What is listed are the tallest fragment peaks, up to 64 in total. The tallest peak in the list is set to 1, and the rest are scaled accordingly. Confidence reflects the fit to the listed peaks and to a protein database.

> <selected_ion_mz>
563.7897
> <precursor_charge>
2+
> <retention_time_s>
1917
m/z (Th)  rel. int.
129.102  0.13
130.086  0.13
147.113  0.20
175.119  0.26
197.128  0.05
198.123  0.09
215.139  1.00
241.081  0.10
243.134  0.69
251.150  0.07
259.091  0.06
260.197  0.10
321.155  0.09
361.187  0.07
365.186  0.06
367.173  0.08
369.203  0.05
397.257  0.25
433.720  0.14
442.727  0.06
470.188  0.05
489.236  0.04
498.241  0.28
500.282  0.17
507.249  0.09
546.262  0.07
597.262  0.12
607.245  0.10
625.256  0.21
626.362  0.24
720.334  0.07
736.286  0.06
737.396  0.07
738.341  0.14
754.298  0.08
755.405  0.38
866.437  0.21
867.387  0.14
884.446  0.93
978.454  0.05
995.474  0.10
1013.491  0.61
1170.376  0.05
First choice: IEEETQHLK
Assignment confidence: almost certain
Modifications: none; Elemental formula: C48H79N13O18; Mass error: -1.6 ppm; Matched intensity: 77%; Cleavages seen: 7 of 8; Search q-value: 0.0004; Protein: DNA replication ATP-dependent helicase/nuclease DNA2 (DNA2, P51530); Residues: 426-434; Species: Homo sapiens
Fragment ions: y1-H2O = 129.102, y1-NH3 = 130.086, y1 = 147.113, a2 = 215.139, int. EE-H2O = 241.081, b2 = 243.134, int. HL = 251.150, int. EE = 259.091, y2 = 260.197, int. TQH = 367.173, y6-H2O++ = 369.203, y3 = 397.257, y7-H2O++ = 433.720, y7++ = 442.727, y8-H2O++ = 498.241, y8++ = 507.249, y5 = 626.362, y6-H2O = 737.396, y6 = 755.405, y7-H2O = 866.437, b7 = 867.387, y7 = 884.446, y8-H2O = 995.474, y8 = 1013.491

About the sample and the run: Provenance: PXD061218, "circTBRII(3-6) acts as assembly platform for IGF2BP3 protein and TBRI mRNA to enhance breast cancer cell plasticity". Organism(s): Homo sapiens. Recorded for this sample: strain: MDA-MB-231; material: cell lysate; extract: RNA pull-down with biotinylated antisense probe, on-bead tryptic digest. Proteins were cut into peptides with trypsin. Run on Orbitrap Exploris 480, fragmented with HCD.